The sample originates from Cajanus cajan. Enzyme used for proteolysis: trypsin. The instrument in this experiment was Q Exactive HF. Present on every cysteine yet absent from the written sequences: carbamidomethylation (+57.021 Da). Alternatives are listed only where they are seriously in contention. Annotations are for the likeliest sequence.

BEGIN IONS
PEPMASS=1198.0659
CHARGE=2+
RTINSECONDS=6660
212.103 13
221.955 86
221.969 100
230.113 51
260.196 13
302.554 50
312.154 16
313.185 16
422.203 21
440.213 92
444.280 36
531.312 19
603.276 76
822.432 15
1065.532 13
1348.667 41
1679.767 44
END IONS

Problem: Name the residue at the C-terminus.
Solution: Leucine or isoleucine, i.e. L/I.

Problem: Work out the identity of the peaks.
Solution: 260.196 y_2+, 444.280 y_4+, 531.312 y_5+, 822.432 y_7+, 1065.532 y_9+, 1348.667 y_11+, 1679.767 y_14+, 312.154 b_3+, 440.213 b_4+, 603.276 b_5+, 422.203 b_4-H2O+, 212.103 internal-TQ-H2O, 230.113 internal-TQ, 313.185 internal-PSK

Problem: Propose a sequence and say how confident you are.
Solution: (-17.03)-QVTQYISDEPWGWYQSPSKL, confident

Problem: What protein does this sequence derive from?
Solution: aminobutyraldehyde dehydrogenase (KK1_039741, A0A151R9E8), residues 484 to 503.

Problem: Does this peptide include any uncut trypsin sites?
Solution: The missed-cleavage count is 1, with no cut after K19.

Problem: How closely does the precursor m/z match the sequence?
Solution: Taking 1198.0657 as the calculated m/z, the error equals +0.2 ppm.

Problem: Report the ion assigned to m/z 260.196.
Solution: The m/z 260.196 peak is y_2+, meaning the last 2 residues (KL), charge 1+.